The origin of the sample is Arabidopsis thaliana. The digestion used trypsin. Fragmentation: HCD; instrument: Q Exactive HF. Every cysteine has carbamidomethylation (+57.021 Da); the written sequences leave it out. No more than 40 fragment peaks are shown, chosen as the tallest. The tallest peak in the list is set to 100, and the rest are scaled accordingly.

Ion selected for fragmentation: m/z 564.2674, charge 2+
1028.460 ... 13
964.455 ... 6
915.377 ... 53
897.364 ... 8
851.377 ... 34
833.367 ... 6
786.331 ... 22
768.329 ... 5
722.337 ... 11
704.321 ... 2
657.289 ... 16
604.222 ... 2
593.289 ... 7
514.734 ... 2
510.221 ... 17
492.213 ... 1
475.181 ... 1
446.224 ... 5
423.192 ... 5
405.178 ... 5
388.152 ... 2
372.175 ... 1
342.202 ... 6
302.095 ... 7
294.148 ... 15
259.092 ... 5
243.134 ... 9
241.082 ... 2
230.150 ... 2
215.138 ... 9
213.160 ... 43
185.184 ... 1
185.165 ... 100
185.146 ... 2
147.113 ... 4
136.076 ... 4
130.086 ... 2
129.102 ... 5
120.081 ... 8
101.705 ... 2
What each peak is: 147.113 [y1 +K], 294.148 [y2 +M(ox)], 423.192 [y3 +E], 510.221 [y4 +S], 657.289 [y5 +F], 786.331 [y6 +E], 915.377 [y7 +E], 1028.460 [y8 +L], 514.734 [y8++], 213.160 [b2 +VL], 342.202 [b3 +E], 129.102 [y1-H2O], 130.086 [y1-NH3], 230.150 [y2-CH4SO], 405.178 [y3-H2O], 446.224 [y4-CH4SO], 492.213 [y4-H2O], 593.289 [y5-CH4SO], 722.337 [y6-CH4SO], 768.329 [y6-H2O], 851.377 [y7-CH4SO], 897.364 [y7-H2O], 964.455 [y8-CH4SO], 185.165 [a2], 215.138 [internal-LE-CO], 241.082 [internal-EE-H2O], 243.134 [internal-LE], 259.092 [internal-EE], 372.175 [internal-LEE], 120.081 [imm F]
Possible sequences:
  VLEEFSEM(ox)K	very high
PTMs: oxidation on M8 | Theoretical neutral mass: 1126.5216 Da | Precursor error: -1.2 ppm | Intensity explained: 94% | Bond coverage: 8 of 8